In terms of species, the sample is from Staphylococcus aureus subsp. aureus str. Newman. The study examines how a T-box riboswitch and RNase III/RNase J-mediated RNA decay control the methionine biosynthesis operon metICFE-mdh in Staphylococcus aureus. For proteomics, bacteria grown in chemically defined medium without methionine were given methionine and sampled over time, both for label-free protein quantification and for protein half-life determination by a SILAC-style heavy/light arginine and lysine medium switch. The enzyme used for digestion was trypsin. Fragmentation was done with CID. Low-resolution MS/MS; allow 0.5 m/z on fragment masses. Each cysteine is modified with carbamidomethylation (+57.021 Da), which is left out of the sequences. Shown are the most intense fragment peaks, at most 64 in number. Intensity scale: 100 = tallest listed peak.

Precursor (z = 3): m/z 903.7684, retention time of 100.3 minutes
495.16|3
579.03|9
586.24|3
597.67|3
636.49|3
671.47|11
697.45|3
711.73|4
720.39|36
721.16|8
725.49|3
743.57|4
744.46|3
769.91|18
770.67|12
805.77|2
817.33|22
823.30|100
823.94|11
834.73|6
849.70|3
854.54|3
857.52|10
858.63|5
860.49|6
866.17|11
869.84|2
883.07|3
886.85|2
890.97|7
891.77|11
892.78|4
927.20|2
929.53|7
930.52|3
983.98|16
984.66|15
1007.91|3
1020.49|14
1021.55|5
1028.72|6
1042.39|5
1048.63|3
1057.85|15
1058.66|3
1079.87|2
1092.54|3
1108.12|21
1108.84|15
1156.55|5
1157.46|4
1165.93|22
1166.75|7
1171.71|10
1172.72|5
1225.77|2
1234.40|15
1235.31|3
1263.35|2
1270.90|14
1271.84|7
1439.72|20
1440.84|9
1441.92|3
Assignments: y6 = 671.47, y7 +W = 857.52, y8 +Y = 1020.49, y9^2 +K(+8.01) = 579.03, y12 +PAD = 1439.72, y13^2 +V = 769.91, y14^2 +E = 834.73, y15^2 +I = 890.97, y17^2 +GE = 983.98, y18^2 +F = 1057.85, y19^2 +T = 1108.12, y20^2 +D = 1165.93, y21^2 +H = 1234.40, y21^3 = 823.30, b6 = 743.57, b8 +GE = 929.53, b10 +IE = 1171.71, b11 +V = 1270.90, b16^2 = 927.20, b22^2 = 1263.35, b6-H2O = 725.49, y7+i = 858.63, b8+i = 930.52, y8+i = 1021.55, b10+i = 1172.72, y12+i = 1440.84
Ranked matches:
#1 IEHDTFGEIEVPADK(+8.01)YWGAQTER(+10.01) (confident)
Modified residues: a heavy SILAC label on K15 and a heavy SILAC label on R23
Molecular formula: C108[13C]12H175N25[15N]6O40
Calculated monoisotopic mass: 2708.2837 Da
Mass error: -0.1 ppm
Cleavages seen: 14 of 22
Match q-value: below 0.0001
From protein: Fumarate hydratase class II (fumC, P64172)
Precursor neutral mass: 2708.283 Da
Residues the ladder does not order: I1-E2, G7-E8, P12-D14, G18-E22